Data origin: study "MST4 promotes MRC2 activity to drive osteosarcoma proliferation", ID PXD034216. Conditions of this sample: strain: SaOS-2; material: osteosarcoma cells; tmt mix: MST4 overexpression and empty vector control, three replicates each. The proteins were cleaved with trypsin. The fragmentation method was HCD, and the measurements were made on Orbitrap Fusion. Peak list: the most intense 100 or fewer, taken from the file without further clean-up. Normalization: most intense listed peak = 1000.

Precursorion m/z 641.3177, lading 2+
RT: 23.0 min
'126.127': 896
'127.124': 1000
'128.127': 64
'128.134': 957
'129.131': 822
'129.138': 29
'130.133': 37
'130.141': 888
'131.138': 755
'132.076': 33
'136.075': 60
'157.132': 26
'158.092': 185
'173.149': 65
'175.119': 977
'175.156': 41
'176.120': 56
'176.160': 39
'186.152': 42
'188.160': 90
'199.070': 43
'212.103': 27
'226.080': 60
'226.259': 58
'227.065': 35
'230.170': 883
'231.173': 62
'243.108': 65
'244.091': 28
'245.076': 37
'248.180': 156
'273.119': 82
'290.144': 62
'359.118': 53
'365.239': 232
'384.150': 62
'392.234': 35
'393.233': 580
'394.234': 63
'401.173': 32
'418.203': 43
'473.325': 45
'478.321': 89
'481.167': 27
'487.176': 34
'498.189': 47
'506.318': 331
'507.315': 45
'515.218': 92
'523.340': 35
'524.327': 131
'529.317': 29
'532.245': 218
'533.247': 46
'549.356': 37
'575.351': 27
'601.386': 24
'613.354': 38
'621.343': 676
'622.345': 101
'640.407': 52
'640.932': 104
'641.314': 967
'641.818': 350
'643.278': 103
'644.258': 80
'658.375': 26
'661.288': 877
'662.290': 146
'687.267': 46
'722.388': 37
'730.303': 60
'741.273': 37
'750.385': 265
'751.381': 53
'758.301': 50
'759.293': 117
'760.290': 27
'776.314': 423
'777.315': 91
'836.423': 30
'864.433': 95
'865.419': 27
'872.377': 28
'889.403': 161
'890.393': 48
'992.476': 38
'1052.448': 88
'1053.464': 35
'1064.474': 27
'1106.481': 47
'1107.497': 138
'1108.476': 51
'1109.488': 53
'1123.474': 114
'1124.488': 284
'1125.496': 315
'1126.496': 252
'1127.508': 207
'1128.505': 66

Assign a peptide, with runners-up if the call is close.
(+229.16)-YIDENQDR
Certainty: 0.99

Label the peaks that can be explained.
126.127 [tag reporter]; 127.124 [tag reporter]; 128.127 [tag reporter]; 128.134 [tag reporter]; 129.131 [tag reporter]; 129.138 [tag reporter]; 130.133 [tag reporter]; 130.141 [tag reporter]; 131.138 [tag reporter]; 136.075 [imm. Y]; 158.092 [y1-NH3]; 175.119 [y1]; 176.120 [y1 isotope]; 226.080 [internal EN-H2O]; 227.065 [internal DE-H2O]; 230.170 [whole tag]; 231.173 [whole tag isotope]; 243.108 [internal NQ]; 244.091 [internal EN]; 245.076 [internal DE]; 273.119 [y2-NH3]; 290.144 [y2]; 359.118 [internal DEN]; 365.239 [a1]; 393.233 [b1]; 394.234 [b1 isotope]; 401.173 [y3-NH3]; 418.203 [y3]; 478.321 [a2]; 487.176 [internal DENQ]; 506.318 [b2]; 515.218 [y4-NH3]; 532.245 [y4]; 533.247 [y4 isotope]; 621.343 [b3]; 622.345 [b3 isotope]; 641.314 [parent++]; 641.818 [parent++ isotope]; 643.278 [y5-H2O]; 644.258 [y5-NH3]; 661.288 [y5]; 662.290 [y5 isotope]; 722.388 [a4]; 750.385 [b4]; 758.301 [y6-H2O]; 759.293 [y6-NH3]; 760.290 [y6-NH3 isotope]; 776.314 [y6]; 777.315 [y6 isotope]; 864.433 [b5]; 872.377 [y7-NH3]; 889.403 [y7]

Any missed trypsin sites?
None present.

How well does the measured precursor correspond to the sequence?
The theoretical m/z is 641.3173, which gives an error of +0.7 ppm.